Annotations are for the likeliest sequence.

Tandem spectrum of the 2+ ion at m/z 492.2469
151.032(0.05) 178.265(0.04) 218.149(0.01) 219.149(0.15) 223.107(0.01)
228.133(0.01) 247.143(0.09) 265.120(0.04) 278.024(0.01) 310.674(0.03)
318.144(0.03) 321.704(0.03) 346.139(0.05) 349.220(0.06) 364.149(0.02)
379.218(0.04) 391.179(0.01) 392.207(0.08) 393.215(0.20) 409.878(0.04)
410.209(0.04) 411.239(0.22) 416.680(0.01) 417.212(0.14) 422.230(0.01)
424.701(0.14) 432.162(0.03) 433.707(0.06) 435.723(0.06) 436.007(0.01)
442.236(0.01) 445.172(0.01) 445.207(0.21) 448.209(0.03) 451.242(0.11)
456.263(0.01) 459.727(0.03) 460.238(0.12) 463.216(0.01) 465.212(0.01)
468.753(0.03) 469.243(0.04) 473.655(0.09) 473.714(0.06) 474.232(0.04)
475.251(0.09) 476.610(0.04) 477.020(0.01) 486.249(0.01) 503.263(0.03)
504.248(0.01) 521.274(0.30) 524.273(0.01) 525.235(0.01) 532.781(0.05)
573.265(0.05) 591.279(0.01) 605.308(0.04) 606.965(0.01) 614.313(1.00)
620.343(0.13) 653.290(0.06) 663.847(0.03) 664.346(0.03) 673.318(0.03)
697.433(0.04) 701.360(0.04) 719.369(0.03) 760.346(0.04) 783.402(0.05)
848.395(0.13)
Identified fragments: 265.120 y2, 393.215 y3, 521.274 y4, 620.343 y5, 310.674 y5++, 783.402 y6, 392.207 y6++, 364.149 b3, 463.216 b4, 591.279 b5, 719.369 b6, 433.707 b7++, 503.263 y4-H2O, 504.248 y4-NH3, 346.139 b3-H2O, 445.207 b4-H2O, 573.265 b5-H2O, 701.360 b6-H2O, 848.395 b7-H2O, 424.701 b7-H2O++
Proposed sequence: EAYVQKM(ox)V
Assignment confidence: 0.99
Formula: C43H70N10O14S; Calculated monoisotopic mass: 982.4794 Da; Mass error: -0.1 ppm; Explained intensity: 34%; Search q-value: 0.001; Protein match: Terminal nucleotidyltransferase 5A (TENT5A, Q96IP4); Residues: 185-192; Protein's organism: Homo sapiens

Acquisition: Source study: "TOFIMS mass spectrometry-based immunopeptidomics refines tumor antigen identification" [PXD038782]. Sample species: Homo sapiens. Recorded for this sample: extract: HLA ligand immunoaffinity purification; method: Orbitrap Fusion Lumos DDA. Data were acquired on peptides that had not been treated with a protease. Fragmented using CID.